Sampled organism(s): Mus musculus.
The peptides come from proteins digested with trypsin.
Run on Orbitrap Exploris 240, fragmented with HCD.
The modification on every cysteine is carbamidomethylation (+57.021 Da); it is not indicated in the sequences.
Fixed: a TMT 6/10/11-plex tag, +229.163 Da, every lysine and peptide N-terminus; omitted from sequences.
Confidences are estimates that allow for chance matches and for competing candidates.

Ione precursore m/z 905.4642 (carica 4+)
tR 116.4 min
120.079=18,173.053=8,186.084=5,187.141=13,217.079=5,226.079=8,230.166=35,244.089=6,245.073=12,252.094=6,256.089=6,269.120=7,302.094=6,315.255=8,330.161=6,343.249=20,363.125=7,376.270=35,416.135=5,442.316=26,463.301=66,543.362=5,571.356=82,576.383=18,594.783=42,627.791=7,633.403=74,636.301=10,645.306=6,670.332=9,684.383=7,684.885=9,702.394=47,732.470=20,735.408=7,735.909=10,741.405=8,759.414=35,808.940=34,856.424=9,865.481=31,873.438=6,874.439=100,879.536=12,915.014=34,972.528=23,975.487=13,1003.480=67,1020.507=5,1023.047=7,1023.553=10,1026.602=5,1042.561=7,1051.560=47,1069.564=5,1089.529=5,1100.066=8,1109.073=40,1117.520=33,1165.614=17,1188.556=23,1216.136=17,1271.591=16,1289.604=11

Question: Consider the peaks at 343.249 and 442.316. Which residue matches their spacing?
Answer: The gap is 99.067, which matches valine (V), residue mass 99.068.

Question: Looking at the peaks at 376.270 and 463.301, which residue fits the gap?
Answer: Gap: 87.031 | Match: serine (S) | Residue mass: 87.032

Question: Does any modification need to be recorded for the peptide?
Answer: No, there is none to report.

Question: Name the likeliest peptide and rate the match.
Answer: IVEMGDENATLDGTDVLFTGREFFVGLSK
Confidence: confident
Alternative assignments: n/a

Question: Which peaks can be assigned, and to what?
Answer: [(120.079, "imm(F)"), (173.053, "GD internal"), (186.084, "NA internal"), (217.079, "TD internal"), (226.079, "EN-H2O internal"), (230.166, "intact tag"), (244.089, "EN internal"), (245.073, "DE internal"), (302.094, "GDE internal"), (315.255, "a1"), (330.161, "TLD internal"), (343.249, "b1"), (376.270, "y1"), (416.135, "GDEN internal"), (442.316, "b2"), (463.301, "y2"), (543.362, "a3"), (571.356, "b3"), (576.383, "y3"), (633.403, "y4"), (684.383, "b4-H2O"), (684.885, "y10++"), (702.394, "b4"), (732.470, "y5"), (735.408, "y11++"), (735.909, "y11++ isotope"), (741.405, "b5-H2O"), (759.414, "b5"), (808.940, "y12++"), (856.424, "b6-H2O"), (865.481, "y13++"), (874.439, "b6"), (879.536, "y6"), (915.014, "y14++"), (972.528, "y15++"), (975.487, "a7"), (1003.480, "b7"), (1023.047, "y16++"), (1023.553, "y16++ isotope"), (1026.602, "y7"), (1042.561, "y17-H2O++"), (1051.560, "y17++"), (1089.529, "a8"), (1100.066, "y18-H2O++"), (1109.073, "y18++"), (1117.520, "b8"), (1165.614, "y19++"), (1188.556, "b9"), (1216.136, "y20++"), (1271.591, "b10-H2O"), (1289.604, "b10")]

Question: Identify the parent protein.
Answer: Putative hydrolase DDAH2 (Ddah2, Q99LD8), residues 114 to 142.

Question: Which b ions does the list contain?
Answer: b1, b2, b3, b4, b5, b6, b7, b8, b9 and b10.